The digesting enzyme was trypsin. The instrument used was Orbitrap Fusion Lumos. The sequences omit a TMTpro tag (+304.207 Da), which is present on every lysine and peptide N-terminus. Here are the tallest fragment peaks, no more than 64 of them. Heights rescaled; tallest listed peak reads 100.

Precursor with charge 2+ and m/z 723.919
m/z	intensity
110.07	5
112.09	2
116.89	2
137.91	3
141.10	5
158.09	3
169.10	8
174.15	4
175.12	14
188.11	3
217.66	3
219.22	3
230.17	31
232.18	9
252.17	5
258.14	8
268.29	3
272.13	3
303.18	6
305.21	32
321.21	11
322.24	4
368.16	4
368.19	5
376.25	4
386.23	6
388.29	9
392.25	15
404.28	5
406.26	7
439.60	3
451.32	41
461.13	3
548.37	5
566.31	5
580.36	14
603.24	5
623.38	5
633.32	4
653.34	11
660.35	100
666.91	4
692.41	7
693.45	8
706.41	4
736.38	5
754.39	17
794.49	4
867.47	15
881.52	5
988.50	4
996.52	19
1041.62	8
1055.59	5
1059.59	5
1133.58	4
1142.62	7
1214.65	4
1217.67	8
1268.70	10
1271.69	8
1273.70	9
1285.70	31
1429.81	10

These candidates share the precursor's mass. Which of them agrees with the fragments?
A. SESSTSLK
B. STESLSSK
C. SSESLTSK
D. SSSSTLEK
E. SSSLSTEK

D fits best. Ion matches (b and y): 4 for A, 4 for B, 4 for C, 12 for D and 8 for E.

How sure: very high
Peak annotations:
305.21 cleaved tag
392.25 b(1)
451.32 y(1)
566.31 b(3)
580.36 y(2)
653.34 b(4)
693.45 y(3)
736.38 b(5)-H2O
754.39 b(5)
794.49 y(4)
867.47 b(6)
881.52 y(5)
996.52 b(7)
1055.59 y(7)